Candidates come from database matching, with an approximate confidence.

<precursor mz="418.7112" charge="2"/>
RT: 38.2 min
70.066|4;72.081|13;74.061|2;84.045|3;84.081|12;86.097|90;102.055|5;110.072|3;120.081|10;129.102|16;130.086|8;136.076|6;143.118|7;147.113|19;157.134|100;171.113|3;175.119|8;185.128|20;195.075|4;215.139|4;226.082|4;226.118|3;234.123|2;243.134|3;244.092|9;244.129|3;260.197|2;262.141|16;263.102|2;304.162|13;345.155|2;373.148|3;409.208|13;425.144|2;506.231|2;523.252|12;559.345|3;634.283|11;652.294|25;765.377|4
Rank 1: ALENFDK (confident, 99%)
Elemental formula: C37H57N9O13
Monoisotopic mass: 835.4076 Da
Cleavages seen: 6 of 6
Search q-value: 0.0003
Source protein: TPR domain protein (PBR_1107, D8E017)
Protein positions: 174-180
Protein's organism: Segatella baroniae
Order not fixed by the main ion series: none
Fragment ions: 84.045 (immonium E-18); 84.081 (immonium K-17); 86.097 (immonium L/I); 102.055 (immonium E); 120.081 (immonium F); 129.102 (y1-18); 130.086 (y1-17); 147.113 (y1); 157.134 (a2); 185.128 (b2); 215.139 (LE-28 internal); 226.082 (EN-18 internal); 243.134 (LE internal); 244.092 (EN internal); 244.129 (y2-18); 262.141 (y2); 263.102 (FD internal); 409.208 (y3); 523.252 (y4); 634.283 (y5-18); 652.294 (y5); 765.377 (y6)

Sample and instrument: The sample was taken from Segatella baroniae B14. The sample: strain: B14; material: cells; medium: M2-B. The protein sample was treated with trypsin for digestion. Recorded with HCD fragmentation (instrument: Q Exactive HF).